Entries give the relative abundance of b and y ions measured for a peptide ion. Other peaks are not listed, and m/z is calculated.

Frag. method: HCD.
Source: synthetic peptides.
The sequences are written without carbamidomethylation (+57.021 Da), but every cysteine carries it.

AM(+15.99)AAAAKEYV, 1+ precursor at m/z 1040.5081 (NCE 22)
219.080	5 (b2)
361.154	11 (b4)
432.191	26 (b5)
503.228	38 (b6)
538.287	42 (y4)
609.324	24 (y5)
631.323	29 (b7)
680.361	18 (y6)
751.398	9 (y7)
760.366	100 (b8)
822.436	11 (y8)
923.429	90 (b9)

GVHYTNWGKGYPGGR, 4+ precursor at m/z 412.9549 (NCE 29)
157.097	2 (b2)
175.119	17 (y1)
193.611	62 (y4++)
232.140	14 (y2)
289.162	100 (y3)
294.156	22 (b3)
367.701	4 (y7++)
386.215	67 (y4)
396.212	11 (y8++)
457.219	7 (b4)
489.251	12 (y9++)
549.278	8 (y5)
550.767	7 (b10++)
558.267	10 (b5)
606.299	41 (y6)
672.310	8 (b6)
791.416	9 (y8)
915.411	9 (b8)

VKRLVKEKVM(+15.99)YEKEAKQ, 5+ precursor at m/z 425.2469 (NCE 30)
147.076	100 (y1)
192.640	2 (b3++)
228.171	6 (b2)
249.182	4 (b4++)
275.171	36 (y2)
298.716	9 (b5++)
302.177	9 (y5++)
327.890	6 (b8+++)
346.208	53 (y3)
360.913	17 (b9+++)
362.763	21 (b6++)
366.698	4 (y6++)
381.190	2 (y9+++)
384.272	15 (b3)
409.925	6 (b10+++)
427.285	13 (b7++)
448.230	9 (y7++)
464.279	17 (b11+++)
466.903	4 (y11+++)
475.251	49 (y4)
491.332	26 (b8++)
497.356	47 (b4)
507.294	64 (b12+++)
509.601	13 (y12+++)
521.747	11 (y8++)
540.866	13 (b9++)
549.992	6 (b13+++)
571.282	6 (y9++)
580.318	6 (y14+++)
593.006	6 (b14+++)
596.424	19 (b5)
603.346	23 (y5)
614.384	21 (b10++)
616.685	13 (b15+++)
635.329	11 (y10++)
695.916	9 (b11++)
699.850	11 (y11++)
724.519	6 (b6)
732.389	11 (y6)
760.437	17 (b12++)
763.898	4 (y12++)
853.562	6 (b7)
895.452	4 (y7)

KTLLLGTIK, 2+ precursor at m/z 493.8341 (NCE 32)
147.113	32 (y1)
230.150	11 (b2)
260.197	11 (y2)
343.234	5 (b3)
361.245	7 (y3)
418.266	26 (y4)
456.318	4 (b4)
531.350	33 (y5)
569.402	5 (b5)
626.424	5 (b6)
644.434	37 (y6)
727.471	11 (b7)
757.518	74 (y7)
840.555	24 (b8)
858.566	100 (y8)

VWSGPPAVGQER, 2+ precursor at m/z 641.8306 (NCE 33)
175.119	5 (y1)
286.155	36 (b2)
304.162	1 (y2)
373.187	4 (b3)
378.704	6 (y7++)
427.230	41 (y8++)
430.208	2 (b4)
455.741	3 (y9++)
489.242	14 (y4)
588.310	8 (y5)
592.296	2 (y11++)
659.347	5 (y6)
756.400	28 (y7)
853.453	29 (y8)
910.474	33 (y9)
979.500	2 (b10)
997.506	100 (y10)
1183.585	2 (y11)

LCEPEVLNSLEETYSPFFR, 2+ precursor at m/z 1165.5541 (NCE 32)
175.119	20 (y1)
274.122	65 (b2)
322.187	10 (y2)
403.165	51 (b3)
469.256	4 (y3)
500.217	7 (b4)
566.309	89 (y4)
629.260	19 (b5)
653.341	60 (y5)
728.328	34 (b6)
816.404	37 (y6)
841.412	11 (b7)
917.452	54 (y7)
955.455	9 (b8)
964.475	16 (y16++)
1042.487	3 (b9)
1046.494	60 (y8)
1175.537	75 (y9)
1288.621	43 (y10)
1375.653	69 (y11)
1489.696	100 (y12)
1602.780	88 (y13)
1701.848	21 (y14)
1830.891	6 (y15)
1927.944	36 (y16)

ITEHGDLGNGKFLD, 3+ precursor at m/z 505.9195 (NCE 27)
134.045	100 (y1)
215.139	18 (b2)
247.129	16 (y2)
327.148	22 (b6++)
347.182	8 (y6++)
394.197	7 (y3)
469.222	6 (b9++)
522.292	8 (y4)
561.781	14 (b11++)
579.314	52 (y5)
586.788	17 (y11++)
635.315	51 (b12++)
651.310	21 (y12++)
653.289	68 (b6)
691.857	23 (b13++)
701.833	94 (y13++)
750.378	36 (y7)
766.373	27 (b7)
823.394	29 (b8)
937.437	8 (b9)
1122.554	7 (b11)

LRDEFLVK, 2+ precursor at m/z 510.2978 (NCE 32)
147.113	49 (y1)
246.181	23 (y2)
270.192	2 (b2)
331.169	3 (b5++)
359.265	2 (y3)
385.219	4 (b3)
387.711	2 (b6++)
453.756	1 (y7++)
506.334	3 (y4)
514.262	15 (b4)
661.330	54 (b5)
750.403	3 (y6)
774.414	100 (b6)
873.483	46 (b7)

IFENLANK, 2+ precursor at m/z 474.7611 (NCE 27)
147.113	7 (y1)
261.160	44 (b2)
332.193	8 (y3)
390.202	4 (b3)
418.219	11 (y7++)
445.277	5 (y4)
504.245	3 (b4)
559.320	18 (y5)
617.329	2 (b5)
688.366	100 (b6)
835.431	60 (y7)

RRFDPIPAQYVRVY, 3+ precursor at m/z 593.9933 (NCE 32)
182.081	6 (y1)
288.156	100 (b4++)
336.682	2 (b5++)
393.224	7 (b6++)
498.269	5 (y8++)
541.299	1 (b9++)
575.305	2 (b4)
699.382	1 (y5)
785.442	1 (b6)
827.441	2 (y6)
898.478	1 (y7)
995.531	7 (y8)
1205.668	14 (y10)